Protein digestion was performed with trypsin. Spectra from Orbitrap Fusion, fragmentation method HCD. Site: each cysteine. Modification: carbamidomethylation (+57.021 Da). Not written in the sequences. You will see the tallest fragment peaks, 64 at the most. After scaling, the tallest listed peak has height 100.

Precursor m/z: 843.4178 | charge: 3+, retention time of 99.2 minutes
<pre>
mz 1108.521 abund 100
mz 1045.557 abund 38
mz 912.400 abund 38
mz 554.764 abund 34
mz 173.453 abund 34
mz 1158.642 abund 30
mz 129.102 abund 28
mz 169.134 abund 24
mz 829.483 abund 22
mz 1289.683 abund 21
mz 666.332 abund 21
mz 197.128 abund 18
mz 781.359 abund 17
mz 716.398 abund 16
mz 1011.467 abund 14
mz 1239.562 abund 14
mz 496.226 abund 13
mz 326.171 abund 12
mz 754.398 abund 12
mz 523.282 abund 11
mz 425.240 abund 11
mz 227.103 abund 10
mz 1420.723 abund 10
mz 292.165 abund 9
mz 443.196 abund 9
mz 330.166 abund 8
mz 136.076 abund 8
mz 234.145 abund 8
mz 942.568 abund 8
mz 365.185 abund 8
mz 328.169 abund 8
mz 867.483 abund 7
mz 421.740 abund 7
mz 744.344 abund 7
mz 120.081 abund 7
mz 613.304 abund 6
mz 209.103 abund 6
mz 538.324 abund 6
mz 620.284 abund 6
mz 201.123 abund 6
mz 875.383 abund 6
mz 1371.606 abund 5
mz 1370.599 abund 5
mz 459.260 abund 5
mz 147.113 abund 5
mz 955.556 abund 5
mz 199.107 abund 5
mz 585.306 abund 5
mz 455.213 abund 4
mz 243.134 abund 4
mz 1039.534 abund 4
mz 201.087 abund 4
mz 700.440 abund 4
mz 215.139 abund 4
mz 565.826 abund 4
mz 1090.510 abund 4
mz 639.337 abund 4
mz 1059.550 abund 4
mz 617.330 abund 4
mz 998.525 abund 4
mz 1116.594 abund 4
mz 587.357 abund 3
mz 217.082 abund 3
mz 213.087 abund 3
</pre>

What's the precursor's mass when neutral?
2527.232 Da. Working: subtract the proton mass 1.00728 from the m/z, then multiply by 3.

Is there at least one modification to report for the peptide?
No, none to report.

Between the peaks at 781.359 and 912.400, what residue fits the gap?
A gap of 131.041 fits methionine (M), residue mass 131.040.

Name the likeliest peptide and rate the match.
YKPDIVITDIMMPVMDGLMMSK
Assignment confidence: 99%

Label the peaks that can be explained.
| m/z | ion |
|---|---|
| 147.113 | y(1) |
| 234.145 | y(2) |
| 365.185 | y(3) |
| 496.226 | y(4) |
| 666.332 | y(6) |
| 781.359 | y(7) |
| 912.400 | y(8) |
| 1011.467 | y(9) |
| 1108.521 | y(10) |
| 554.764 | y(10)^2+ |
| 1239.562 | y(11) |
| 620.284 | y(11)^2+ |
| 1370.599 | y(12) |
| 292.165 | b(2) |
| 617.330 | b(5) |
| 716.398 | b(6) |
| 829.483 | b(7) |
| 1045.557 | b(9) |
| 523.282 | b(9)^2+ |
| 1158.642 | b(10) |
| 1289.683 | b(11) |
| 1420.723 | b(12) |
| 129.102 | y(1)-H2O |
| 1090.510 | y(10)-H2O |
| 169.134 | internal PV-CO |
| 197.128 | internal PV |
| 213.087 | internal PD |
| 215.139 | internal IT |
| 217.082 | internal TD |
| 326.171 | internal PDI |
| 328.169 | internal MPV |
| 330.166 | internal ITD |
| 425.240 | internal PDIV |
| 443.196 | internal PVMD |
| 538.324 | internal PDIVI |
| 613.304 | internal PVMDGL |
| 136.076 | imm. Y |
| 1371.606 | y(12) isotope |

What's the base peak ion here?
The m/z 1108.521 peak is y(10), meaning the last 10 residues (PVMDGLMMSK), charge 1+.

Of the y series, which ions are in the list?
y1, y2, y3, y4, y6, y7, y8, y9, y10, y11 and y12.

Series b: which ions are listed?
b2, b5, b6, b7, b9, b10, b11 and b12.